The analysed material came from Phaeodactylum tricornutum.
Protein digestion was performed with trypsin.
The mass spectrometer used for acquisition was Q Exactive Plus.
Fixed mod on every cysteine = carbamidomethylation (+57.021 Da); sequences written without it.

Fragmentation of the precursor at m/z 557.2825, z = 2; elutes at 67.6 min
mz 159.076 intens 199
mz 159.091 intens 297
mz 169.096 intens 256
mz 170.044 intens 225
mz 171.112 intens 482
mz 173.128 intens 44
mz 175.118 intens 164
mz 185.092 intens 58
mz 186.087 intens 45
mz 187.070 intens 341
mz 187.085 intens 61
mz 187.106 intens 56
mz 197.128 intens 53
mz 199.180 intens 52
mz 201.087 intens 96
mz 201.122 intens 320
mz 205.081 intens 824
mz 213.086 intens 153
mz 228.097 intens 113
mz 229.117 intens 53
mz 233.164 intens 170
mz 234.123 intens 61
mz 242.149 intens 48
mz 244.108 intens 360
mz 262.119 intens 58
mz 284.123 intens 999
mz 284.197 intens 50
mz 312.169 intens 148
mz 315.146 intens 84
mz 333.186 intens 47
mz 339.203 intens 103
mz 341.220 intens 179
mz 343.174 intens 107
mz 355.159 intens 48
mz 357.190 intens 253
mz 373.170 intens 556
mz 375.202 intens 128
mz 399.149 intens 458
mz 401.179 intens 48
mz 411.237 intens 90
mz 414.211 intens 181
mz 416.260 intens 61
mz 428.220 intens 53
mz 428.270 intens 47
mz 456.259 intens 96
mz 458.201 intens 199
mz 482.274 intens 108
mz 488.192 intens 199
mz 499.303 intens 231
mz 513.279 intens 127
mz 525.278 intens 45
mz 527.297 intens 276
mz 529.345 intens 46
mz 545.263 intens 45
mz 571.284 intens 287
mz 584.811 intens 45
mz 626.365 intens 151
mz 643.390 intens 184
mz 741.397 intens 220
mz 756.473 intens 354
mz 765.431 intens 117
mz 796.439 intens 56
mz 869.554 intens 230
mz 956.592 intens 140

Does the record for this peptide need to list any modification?
No modification to report.

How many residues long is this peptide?
Its length is 11 residues.

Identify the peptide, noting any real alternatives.
AVIGWVDPADA (99%)

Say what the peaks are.
205.081 (y2), 373.170 (y4), 488.192 (y5), 171.112 (b2), 284.197 (b3), 341.220 (b4), 527.297 (b5), 626.365 (b6), 741.397 (b7), 187.070 (y2-18), 355.159 (y4-18), 499.303 (a5), 284.123 (internal DPA), 343.174 (internal GWV), 357.190 (internal IGW), 399.149 (internal DPAD), 401.179 (internal WVD), 456.259 (internal VIGW), 458.201 (internal GWVD), 159.091 (immonium W)

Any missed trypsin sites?
Zero missed sites.

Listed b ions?
b2, b3, b4, b5, b6 and b7.

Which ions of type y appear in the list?
y2, y4 and y5.